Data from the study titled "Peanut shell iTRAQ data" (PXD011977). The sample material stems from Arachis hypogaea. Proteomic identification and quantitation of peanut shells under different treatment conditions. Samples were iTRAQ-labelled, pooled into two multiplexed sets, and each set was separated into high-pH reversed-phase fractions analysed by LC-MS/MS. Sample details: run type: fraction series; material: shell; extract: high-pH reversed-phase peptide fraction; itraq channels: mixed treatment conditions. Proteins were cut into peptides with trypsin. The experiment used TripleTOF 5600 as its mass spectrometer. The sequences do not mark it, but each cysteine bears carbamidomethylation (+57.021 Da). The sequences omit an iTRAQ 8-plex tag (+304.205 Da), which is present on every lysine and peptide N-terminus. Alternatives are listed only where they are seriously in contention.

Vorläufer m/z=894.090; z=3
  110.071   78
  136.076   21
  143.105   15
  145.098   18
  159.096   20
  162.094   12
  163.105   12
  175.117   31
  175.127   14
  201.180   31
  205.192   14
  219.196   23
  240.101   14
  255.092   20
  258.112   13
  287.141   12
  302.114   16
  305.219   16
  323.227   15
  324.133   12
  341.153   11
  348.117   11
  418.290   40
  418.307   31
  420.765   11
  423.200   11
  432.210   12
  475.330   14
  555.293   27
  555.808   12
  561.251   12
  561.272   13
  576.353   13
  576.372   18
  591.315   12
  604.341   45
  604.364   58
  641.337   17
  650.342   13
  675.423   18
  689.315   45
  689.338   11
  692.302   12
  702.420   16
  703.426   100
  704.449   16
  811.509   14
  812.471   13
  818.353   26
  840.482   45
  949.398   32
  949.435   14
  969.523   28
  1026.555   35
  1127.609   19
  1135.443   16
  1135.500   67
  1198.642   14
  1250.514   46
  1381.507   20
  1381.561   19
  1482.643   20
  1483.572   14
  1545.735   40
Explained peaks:
703.426	b_4
110.071	imm. H
1135.500	y_8
604.364	b_3
1250.514	y_9
689.315	y_5
840.482	b_5
418.290	b_1
1545.735	b_12
1026.555	b_7
949.398	y_7
175.117	y_1
969.523	b_6
555.293	b_8-H2O++
818.353	y_6
1127.609	b_8
1381.561	y_10
576.372	a_3
641.337	b_10-H2O++
302.114	internal DW
1198.642	b_9
650.342	b_10++
561.272	y_4
432.210	y_3
Top hit: IGEVHEGTATMDWMEQEQER (0.99)
Modified residues: only the fixed ones | Molecular formula: C105[13C]7H174N31[15N]O40S2 | Cleavages seen: 17 of 19 | Precursor neutral mass: 2679.248 Da | Residues the ladder does not order: G2-E3, Q18-E19